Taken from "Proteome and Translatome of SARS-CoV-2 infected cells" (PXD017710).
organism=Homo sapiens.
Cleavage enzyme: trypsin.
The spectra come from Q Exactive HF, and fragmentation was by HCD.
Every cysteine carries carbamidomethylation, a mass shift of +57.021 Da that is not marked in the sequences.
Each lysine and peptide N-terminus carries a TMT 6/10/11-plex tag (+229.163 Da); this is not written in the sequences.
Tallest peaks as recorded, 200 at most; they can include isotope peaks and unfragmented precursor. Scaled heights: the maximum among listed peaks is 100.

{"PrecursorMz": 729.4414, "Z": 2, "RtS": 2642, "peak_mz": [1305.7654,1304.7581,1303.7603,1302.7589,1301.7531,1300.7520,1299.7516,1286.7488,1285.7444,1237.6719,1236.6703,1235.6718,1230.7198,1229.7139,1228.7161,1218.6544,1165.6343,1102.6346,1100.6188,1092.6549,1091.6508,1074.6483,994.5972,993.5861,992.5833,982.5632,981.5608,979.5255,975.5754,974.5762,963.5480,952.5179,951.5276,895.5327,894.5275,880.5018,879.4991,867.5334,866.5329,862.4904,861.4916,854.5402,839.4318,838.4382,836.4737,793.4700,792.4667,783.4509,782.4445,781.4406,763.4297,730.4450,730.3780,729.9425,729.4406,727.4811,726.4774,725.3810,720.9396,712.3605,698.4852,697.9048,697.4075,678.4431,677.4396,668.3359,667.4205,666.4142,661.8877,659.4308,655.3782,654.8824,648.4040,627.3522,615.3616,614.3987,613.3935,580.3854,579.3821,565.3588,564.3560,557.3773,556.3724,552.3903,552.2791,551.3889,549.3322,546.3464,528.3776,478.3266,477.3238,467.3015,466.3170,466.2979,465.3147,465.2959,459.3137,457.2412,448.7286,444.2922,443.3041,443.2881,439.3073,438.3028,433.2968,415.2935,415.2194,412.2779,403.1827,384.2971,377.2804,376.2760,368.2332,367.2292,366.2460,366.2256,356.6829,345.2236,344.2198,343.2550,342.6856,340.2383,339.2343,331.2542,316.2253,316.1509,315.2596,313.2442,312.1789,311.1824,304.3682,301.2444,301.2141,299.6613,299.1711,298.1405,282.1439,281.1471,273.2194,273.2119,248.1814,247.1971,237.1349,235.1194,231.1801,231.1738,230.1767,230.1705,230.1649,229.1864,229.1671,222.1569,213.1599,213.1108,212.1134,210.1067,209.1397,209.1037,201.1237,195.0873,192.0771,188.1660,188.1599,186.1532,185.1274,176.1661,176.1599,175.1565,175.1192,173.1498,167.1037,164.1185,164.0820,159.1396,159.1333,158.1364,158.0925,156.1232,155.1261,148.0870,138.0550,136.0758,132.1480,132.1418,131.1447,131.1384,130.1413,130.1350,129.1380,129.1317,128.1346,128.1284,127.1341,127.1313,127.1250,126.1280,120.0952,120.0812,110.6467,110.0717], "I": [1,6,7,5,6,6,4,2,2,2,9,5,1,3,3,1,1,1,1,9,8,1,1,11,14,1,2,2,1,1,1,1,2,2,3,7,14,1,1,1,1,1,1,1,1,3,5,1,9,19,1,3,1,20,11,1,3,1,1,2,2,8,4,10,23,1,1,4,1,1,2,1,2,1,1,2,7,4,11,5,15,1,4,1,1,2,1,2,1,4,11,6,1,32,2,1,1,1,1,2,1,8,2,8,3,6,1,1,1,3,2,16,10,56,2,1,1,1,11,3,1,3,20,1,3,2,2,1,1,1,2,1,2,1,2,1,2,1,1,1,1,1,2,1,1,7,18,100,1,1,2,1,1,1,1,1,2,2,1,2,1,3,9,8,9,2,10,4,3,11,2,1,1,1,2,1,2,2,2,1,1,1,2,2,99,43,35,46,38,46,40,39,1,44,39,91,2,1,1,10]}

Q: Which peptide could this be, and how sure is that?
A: HVLSDLSTK
Confidence: firm
Not ruled out: -

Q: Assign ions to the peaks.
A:
mz,ion
230.17,tag ion
131.14,reporter ion
126.13,reporter ion
367.23,b1
129.13,reporter ion
130.14,reporter ion
127.13,reporter ion
131.14,reporter ion
128.13,reporter ion
127.13,reporter ion
128.13,reporter ion
129.14,reporter ion
130.14,reporter ion
466.30,b2
677.44,y4
339.23,a1
781.44,b5
376.28,y1
564.36,y3
992.58,y7
879.50,y6
729.44,precursor 2+
579.38,b3
477.32,y2
993.59,y7 iso1
110.07,imm(H)
368.23,b1 iso1
678.44,y4 iso1
782.44,b5 iso1
1092.65,y8 iso1
1091.65,y8
438.30,a2
880.50,y6 iso1
231.17,tag ion iso1
467.30,b2 iso1
792.47,y5
565.36,y3 iso1
666.41,b4
580.39,b3 iso1
478.33,y2 iso1
793.47,y5 iso1
894.53,b6
340.24,a1 iso1
132.15,reporter ion iso1
551.39,a3
981.56,b7
377.28,y1 iso1
132.14,reporter ion iso1
648.40,b4-H2O
316.15,LSD internal
895.53,b6 iso1
546.35,y3-H2O
439.31,a2 iso1
866.53,a6
213.16,VL internal
659.43,y4-H2O
994.60,y7 iso2
974.58,y7-H2O
861.49,y6-H2O
415.22,VLSD internal
982.56,b7 iso1
667.42,b4 iso1
783.45,b5 iso2
862.49,y6-H2O iso1
975.58,y7-H2O iso1
127.13,reporter ion
201.12,LS internal
963.55,b7-H2O
552.39,a3 iso1
459.31,y2-H2O
867.53,a6 iso1
763.43,b5-H2O
403.18,SDLS internal
298.14,LSD-H2O internal

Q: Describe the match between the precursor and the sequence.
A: The expected m/z is 729.4400, making the error +1.9 ppm.